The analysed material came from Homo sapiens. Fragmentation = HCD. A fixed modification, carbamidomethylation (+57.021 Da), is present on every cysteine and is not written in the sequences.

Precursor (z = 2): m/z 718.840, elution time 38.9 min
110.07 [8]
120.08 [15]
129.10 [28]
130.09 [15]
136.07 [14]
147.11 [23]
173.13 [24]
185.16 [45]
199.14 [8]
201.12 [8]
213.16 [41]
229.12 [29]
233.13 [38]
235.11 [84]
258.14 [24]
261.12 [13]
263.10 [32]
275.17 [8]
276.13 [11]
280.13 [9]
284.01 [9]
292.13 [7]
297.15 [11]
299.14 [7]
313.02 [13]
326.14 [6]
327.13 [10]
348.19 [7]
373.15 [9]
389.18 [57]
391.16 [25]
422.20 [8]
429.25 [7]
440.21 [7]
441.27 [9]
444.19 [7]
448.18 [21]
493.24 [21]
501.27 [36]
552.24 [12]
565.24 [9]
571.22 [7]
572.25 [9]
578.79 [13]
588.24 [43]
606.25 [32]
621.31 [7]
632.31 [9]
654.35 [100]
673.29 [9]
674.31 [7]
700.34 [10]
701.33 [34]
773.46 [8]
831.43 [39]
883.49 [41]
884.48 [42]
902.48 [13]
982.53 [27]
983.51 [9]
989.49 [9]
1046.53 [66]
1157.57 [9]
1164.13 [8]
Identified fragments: [(120.08, "Imm-F"), (129.10, "y1-H2O+"), (130.09, "y1-NH3+"), (147.11, "y1+"), (235.11, "a2+"), (258.14, "y2-NH3+"), (263.10, "b2+"), (275.17, "y2+"), (276.13, "internal-FQ"), (297.15, "internal-PQA"), (373.15, "b3-H2O+"), (391.16, "b3+"), (422.20, "y3+"), (429.25, "y4-CH4SO+"), (448.18, "b4+"), (493.24, "y4+"), (572.25, "internal-PQAM[+15.9949]Q"), (578.79, "y11-H2O++"), (588.24, "b6-H2O+"), (606.25, "b6+"), (621.31, "y5+"), (654.35, "y6-CH4SO+"), (701.33, "b7-H2O+"), (831.43, "y7+"), (902.48, "y8+"), (982.53, "y10-CH4SO+"), (989.49, "y9+"), (1046.53, "y10+"), (1157.57, "y11-NH3+")]
Suggested sequence: DFQGSAIPQAM[+15.9949]QK (prob. 90%)
Theoretical neutral mass: 1435.6766 Da
Explained intensity: 56%
Backbone bonds with an ion: 10 of 12
From protein: Prostaglandin reductase 3 (PTGR3, Q8N4Q0)
Observed mass: 1435.665 Da
Order taken from the database: D1-F2, I7-P8